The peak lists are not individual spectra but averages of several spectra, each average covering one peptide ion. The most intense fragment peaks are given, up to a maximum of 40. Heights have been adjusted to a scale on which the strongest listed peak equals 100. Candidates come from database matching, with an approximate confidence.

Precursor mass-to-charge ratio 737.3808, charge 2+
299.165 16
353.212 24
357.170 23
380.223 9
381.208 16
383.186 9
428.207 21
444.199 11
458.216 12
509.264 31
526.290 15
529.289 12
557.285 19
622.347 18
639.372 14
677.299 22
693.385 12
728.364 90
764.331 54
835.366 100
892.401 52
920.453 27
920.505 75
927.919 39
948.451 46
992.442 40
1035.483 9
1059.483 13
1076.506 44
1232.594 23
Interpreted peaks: 299.165 = b3; 380.223 = b4-H2O; 381.208 = b4-NH3; 458.216 = y4-NH3; 509.264 = b5-NH3; 526.290 = b5; 622.347 = b6-NH3; 639.372 = b6; 677.299 = y6; 693.385 = b7-NH3; 728.364 = precursor-H2O^2; 764.331 = y7; 835.366 = y8; 948.451 = y9; 1059.483 = y10-NH3; 1076.506 = y10; 1232.594 = y12
Suggested sequence: QLGVQIASSDEQAK - firm
Share of listed intensity explained: 60%
Residues whose order the peaks leave open: Q1-L2, S9-K14

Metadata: The biological material was derived from Zea mays. How were the ions fragmented? By CID.